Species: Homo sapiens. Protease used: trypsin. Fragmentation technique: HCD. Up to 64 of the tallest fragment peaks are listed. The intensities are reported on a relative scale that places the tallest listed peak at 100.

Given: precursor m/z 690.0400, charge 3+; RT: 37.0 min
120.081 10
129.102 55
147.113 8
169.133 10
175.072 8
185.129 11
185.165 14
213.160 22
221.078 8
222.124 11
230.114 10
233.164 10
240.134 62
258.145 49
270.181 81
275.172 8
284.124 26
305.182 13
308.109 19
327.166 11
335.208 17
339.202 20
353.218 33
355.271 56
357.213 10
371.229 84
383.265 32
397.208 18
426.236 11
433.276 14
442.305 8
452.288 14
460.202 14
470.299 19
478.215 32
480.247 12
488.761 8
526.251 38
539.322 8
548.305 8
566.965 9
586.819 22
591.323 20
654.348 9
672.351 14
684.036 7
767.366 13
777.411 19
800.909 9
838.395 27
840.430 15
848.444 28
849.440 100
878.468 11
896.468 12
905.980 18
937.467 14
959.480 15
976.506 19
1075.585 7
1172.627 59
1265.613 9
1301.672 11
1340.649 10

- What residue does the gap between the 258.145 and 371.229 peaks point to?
  Taking the difference yields 113.084, in agreement with leucine or isoleucine (L/I), residue mass 113.084.

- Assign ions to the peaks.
  y1-H2O 129.102
y1 147.113
internal TQ 230.114
b2-H2O 240.134
b2 258.145
internal PGE 284.124
y3 305.182
b3-H2O 353.218
b3 371.229
internal LPGE 397.208
y4 433.276
y9-NH3^2+ 480.247
y9^2+ 488.761
internal PGELE 526.251
y5 548.305
y11^2+ 586.819
b6 654.348
prec-H2O^3+ 684.036
y7 777.411
y15^2+ 800.909
y16-H2O^2+ 840.430
y8 848.444
y16^2+ 849.440
b8-H2O 878.468
b8 896.468
y17^2+ 905.980
y9-NH3 959.480
y9 976.506
y10 1075.585
y11 1172.627
y12 1301.672

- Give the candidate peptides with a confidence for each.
  EKLPGELEPVQATQN(deam)KTGK
Estimated probability: 0.95

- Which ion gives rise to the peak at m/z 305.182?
  Peak at m/z 305.182, assigned y3: the last 3 residues (TGK), charge 1+.